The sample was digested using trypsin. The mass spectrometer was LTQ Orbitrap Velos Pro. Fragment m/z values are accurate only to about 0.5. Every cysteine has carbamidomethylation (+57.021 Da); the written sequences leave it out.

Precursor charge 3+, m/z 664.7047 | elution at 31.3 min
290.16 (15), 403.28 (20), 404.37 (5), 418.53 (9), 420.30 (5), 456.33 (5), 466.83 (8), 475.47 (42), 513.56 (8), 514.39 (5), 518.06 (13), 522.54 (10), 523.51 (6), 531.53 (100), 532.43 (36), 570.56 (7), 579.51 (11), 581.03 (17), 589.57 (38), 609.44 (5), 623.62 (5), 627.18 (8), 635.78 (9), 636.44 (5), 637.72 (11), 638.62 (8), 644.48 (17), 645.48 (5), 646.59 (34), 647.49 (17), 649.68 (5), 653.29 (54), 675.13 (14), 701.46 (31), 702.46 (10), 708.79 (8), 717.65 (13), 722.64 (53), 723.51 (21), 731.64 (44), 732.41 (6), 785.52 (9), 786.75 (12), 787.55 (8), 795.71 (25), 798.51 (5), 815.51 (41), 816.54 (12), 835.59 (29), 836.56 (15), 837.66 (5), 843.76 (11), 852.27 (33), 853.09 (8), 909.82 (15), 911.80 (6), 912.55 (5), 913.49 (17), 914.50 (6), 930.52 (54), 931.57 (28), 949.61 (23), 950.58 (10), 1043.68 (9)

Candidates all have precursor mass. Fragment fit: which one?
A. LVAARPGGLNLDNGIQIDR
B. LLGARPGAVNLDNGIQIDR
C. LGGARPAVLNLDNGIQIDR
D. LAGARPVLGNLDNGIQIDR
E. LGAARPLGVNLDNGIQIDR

Candidate C.

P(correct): 99%
Peak identities: 531.53 y4 | 930.52 y8 | 722.64 b8 or b15-18^2 | 731.64 b15^2 | 475.47 b10^2 | 815.51 y7 | 589.57 b12^2 | 532.43 y4 13C | 646.59 b13^2 | 852.27 b17^2 | 701.46 y6 | 835.59 b9 | 931.57 y8 13C | 795.71 b16^2 | 949.61 b10 | 403.28 y3 | 644.48 y5 | 913.49 y8-17 | 909.82 b18^2 | 836.56 b9 13C | 290.16 y2 | 675.13 b14^2 | 816.54 y7 13C | 579.51 y10^2 | 702.46 y6 13C | 522.54 y9^2 | 950.58 b10 13C | 418.53 b9^2 | 1043.68 y9 | 635.78 y11^2 | 911.80 y17^2 | 914.50 y8-17 13C | 912.55 y8-18 | 404.37 y3 13C | 645.48 y5 13C | 798.51 y7-17